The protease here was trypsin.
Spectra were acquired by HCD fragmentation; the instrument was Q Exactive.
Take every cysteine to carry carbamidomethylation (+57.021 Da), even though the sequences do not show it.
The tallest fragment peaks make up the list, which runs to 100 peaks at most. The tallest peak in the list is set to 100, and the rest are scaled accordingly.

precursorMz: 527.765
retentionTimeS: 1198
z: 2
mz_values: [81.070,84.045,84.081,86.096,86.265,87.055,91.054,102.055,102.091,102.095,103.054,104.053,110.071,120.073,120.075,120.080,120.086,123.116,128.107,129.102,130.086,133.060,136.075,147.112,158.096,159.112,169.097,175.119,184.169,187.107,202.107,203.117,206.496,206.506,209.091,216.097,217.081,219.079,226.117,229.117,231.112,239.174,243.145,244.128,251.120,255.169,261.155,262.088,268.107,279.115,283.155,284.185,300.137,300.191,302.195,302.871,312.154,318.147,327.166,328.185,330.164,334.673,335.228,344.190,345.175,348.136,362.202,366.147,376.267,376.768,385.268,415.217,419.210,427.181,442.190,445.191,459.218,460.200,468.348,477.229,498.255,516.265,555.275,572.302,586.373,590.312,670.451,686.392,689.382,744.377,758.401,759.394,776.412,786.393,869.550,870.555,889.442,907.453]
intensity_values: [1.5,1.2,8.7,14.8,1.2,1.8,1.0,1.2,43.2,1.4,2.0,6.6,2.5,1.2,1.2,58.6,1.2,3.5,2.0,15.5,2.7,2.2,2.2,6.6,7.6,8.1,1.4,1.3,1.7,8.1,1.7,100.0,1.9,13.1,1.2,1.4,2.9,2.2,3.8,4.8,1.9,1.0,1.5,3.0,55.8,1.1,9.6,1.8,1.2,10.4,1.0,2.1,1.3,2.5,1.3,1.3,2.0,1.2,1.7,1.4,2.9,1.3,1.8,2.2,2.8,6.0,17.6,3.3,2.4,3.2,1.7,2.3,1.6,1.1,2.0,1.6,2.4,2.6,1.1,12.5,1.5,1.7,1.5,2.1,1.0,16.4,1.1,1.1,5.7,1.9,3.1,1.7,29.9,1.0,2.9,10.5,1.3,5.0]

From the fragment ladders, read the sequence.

The neutral mass of the precursor (m/z 527.765, 2+) is 1053.515 Da.

y ladder (C-terminus first), start = water + proton (19.018):
y1 147.112: +128.094 = K
y2 261.155: +114.043 = N
y3 362.202: +101.047 = T
y4 477.229: +115.027 = D
y5 590.312: +113.083 = L/I
y6 689.382: +99.070 = V
y7 776.412: +87.030 = S
y8 907.453: +131.041 = M
Last y ion to whole peptide (MH+): 147.07 = F

b ladder, starting at 1.007 for a proton, read from the N-terminus:
b2 279.115: +278.108 = possibly D + Y, or F + M (order not shown)
b3 366.147: +87.032 = S

The matching peptide is FMSVLDTNK; 1053.516 Da is its calculated mass. Telling L from I takes more than these masses.

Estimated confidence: near certain, 99%
Matched peaks: y_1 (147.112), y_2 (261.155), y_3 (362.202), y_4 (477.229), y_5 (590.312), y_6 (689.382), y_7 (776.412), y_8 (907.453), b_2 (279.115), b_3 (366.147), y_1-H2O (129.102), y_1-NH3 (130.086), y_2-H2O (243.145), y_2-NH3 (244.128), y_3-H2O (344.190), y_3-NH3 (345.175), y_4-H2O (459.218), y_4-NH3 (460.200), y_5-H2O (572.302), y_7-H2O (758.401), y_8-H2O (889.442), b_3-H2O (348.136), a_2 (251.120), internal-SV-CO (159.112), internal-SV-H2O (169.097), internal-SV (187.107), internal-TN (216.097), internal-DT (217.081), internal-MS (219.079), internal-LD (229.117), internal-MSV-H2O (300.137), internal-SVL (300.191), internal-LDT-H2O (312.154), internal-MSV (318.147), internal-VLD (328.185), internal-LDT (330.164), internal-SVLD (415.217), K-NH3 immonium (84.081), L/I immonium (86.096), N immonium (87.055), M immonium (104.053), F immonium (120.080)